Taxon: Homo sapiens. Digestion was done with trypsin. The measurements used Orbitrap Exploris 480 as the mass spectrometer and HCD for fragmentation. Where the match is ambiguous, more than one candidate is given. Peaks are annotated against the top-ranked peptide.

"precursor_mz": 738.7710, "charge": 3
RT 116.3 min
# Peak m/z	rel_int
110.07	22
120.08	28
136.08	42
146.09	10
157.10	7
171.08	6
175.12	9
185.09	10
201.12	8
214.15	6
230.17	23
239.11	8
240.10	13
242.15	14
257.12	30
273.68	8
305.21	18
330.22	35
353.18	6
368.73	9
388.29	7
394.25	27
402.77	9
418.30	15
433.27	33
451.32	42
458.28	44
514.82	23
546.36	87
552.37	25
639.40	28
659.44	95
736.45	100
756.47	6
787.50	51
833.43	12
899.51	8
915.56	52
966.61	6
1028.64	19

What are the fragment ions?
451.32 y1, 552.37 y2, 639.40 y3, 736.45 y4, 368.73 y4++, 899.51 y5, 433.27 b1, 546.36 b2, 659.44 b3, 787.50 b4, 915.56 b5, 1028.64 b6, 157.10 PS-CO internal, 185.09 PS internal, 201.12 VT internal, 214.15 LQ-CO internal, 242.15 LQ internal, 257.12 QQ internal, 136.08 Y immonium, 305.21 cleaved tag

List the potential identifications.
[TMTpro]-QLLQQLVTSYPSTK[TMTpro]
Certainty: near certain

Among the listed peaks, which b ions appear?
b1, b2, b3, b4, b5 and b6.

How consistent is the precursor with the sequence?
Calculated m/z: 738.7712; error: -0.2 ppm.